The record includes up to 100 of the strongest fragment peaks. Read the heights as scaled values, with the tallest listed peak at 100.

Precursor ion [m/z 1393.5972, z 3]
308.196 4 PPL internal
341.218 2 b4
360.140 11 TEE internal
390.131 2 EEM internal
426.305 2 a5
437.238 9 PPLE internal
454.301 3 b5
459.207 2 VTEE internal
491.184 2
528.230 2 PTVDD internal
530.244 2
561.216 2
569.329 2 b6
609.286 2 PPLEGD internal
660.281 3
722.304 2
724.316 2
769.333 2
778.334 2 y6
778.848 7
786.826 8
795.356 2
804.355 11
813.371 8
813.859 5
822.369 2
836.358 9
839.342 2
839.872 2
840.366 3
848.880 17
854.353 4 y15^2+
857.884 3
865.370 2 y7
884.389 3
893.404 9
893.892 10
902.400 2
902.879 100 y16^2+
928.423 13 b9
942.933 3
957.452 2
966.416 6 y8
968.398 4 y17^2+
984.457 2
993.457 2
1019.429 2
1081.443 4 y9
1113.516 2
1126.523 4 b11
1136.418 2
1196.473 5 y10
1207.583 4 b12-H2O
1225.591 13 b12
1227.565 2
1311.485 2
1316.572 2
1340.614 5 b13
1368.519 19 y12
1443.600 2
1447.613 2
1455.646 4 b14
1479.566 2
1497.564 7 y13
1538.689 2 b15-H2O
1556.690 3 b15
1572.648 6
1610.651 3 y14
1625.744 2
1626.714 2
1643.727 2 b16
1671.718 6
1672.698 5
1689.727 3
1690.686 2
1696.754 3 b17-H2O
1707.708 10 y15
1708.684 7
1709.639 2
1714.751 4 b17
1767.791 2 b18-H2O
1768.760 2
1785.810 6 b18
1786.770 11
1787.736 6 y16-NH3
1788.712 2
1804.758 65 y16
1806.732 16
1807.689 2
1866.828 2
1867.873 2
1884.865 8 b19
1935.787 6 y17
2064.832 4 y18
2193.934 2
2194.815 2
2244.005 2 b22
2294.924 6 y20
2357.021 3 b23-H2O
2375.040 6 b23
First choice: LGLGIDEDDPTVDDTSAAVTEEMPPLEGDDDTSRMEEVD (very strong)
Modified residues: none | Monoisotopic mass: 4177.7839 Da | Mass error: -3.4 ppm | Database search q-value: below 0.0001 | Precursor neutral mass: 4177.770 Da | Stretches of unproven order: L1-G4, E7-D9, P10-T11, T20-E21, G28-D29, R34-D39

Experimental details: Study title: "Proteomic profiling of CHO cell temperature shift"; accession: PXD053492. Sample from Cricetulus griseus. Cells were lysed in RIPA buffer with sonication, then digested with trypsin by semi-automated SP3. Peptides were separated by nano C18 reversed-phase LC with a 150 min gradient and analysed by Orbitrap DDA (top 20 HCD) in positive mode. The sample: strain: CHO-K1 (monoclonal antibody producing); material: cells; medium: SFM-II; treatment: temperature shift to 31 °C. The protease used was trypsin. Instrument and fragmentation method: Orbitrap Eclipse, HCD.